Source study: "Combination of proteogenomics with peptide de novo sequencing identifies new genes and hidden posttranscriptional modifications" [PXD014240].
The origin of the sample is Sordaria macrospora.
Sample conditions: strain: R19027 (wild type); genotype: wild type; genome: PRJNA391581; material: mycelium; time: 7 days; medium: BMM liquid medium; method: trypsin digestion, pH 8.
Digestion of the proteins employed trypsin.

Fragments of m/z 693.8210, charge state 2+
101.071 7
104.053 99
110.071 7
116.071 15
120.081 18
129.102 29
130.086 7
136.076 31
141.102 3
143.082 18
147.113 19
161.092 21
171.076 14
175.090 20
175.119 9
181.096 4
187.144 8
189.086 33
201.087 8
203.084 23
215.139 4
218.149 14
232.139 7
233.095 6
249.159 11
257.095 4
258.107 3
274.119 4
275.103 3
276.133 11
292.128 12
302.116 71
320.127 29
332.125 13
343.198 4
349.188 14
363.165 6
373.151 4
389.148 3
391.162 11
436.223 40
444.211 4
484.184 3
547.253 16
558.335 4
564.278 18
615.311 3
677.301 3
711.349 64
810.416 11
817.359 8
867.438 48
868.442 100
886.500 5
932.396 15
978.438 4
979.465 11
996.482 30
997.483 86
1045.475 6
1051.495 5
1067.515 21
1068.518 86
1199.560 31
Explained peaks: 101.071 imm Q, 104.053 imm M, 120.081 imm F, 129.102 y1-H2O, 130.086 y1-NH3, 147.113 y1, 161.092 a2, 171.076 b2-H2O, 175.090 internal MA-CO, 189.086 b2, 201.087 internal AE, 203.084 internal MA, 218.149 y2, 233.095 internal TM, 258.107 internal AEG, 276.133 internal FQ, 292.128 a3, 302.116 b3-H2O, 320.127 b3, 332.125 internal MAE, 349.188 y3, 363.165 internal FQS, 373.151 b4-H2O, 389.148 internal MAEG, 391.162 b4, 436.223 y4, 547.253 y5-NH3, 564.278 y5, 711.349 y6, 810.416 y7, 867.438 y8, 996.482 y9, 1067.515 y10
Shortlist:
* STMAEGVFQSMAK | very strong
Modifications: none
Molecular formula: C58H95N15O20S2
Monoisotopic mass: 1385.6319 Da
Bond coverage: 11 of 12
Neutral mass: 1385.627 Da
Residues whose order the peaks leave open: S1-T2